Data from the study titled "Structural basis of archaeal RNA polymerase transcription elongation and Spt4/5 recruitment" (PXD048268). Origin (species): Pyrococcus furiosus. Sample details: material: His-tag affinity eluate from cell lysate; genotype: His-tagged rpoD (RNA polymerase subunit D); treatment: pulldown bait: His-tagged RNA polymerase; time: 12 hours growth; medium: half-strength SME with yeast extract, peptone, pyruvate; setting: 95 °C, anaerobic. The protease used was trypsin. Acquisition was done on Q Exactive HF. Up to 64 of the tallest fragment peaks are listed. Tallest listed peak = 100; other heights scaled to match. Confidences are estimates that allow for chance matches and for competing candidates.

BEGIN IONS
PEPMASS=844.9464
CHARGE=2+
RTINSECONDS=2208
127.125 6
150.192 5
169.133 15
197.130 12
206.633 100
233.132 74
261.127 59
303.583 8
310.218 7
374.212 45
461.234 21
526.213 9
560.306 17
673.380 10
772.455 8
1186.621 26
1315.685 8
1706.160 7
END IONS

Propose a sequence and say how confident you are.
* M(ox)LLEGEEVVIVNAEK: 0.99

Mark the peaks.
ion	m/z
b2-CH4SO	197.130
a2	233.132
b2	261.127
b3	374.212
y4	461.234
y5	560.306
y6	673.380
y7	772.455
y11	1186.621
y12	1315.685

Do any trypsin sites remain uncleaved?
None.

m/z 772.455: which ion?
m/z 772.455 = y7; the last 7 residues (VIVNAEK), charge 1+.

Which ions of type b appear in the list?
b2 and b3.

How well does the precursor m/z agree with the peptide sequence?
From the calculated m/z, 844.9424, an error of +4.7 ppm follows.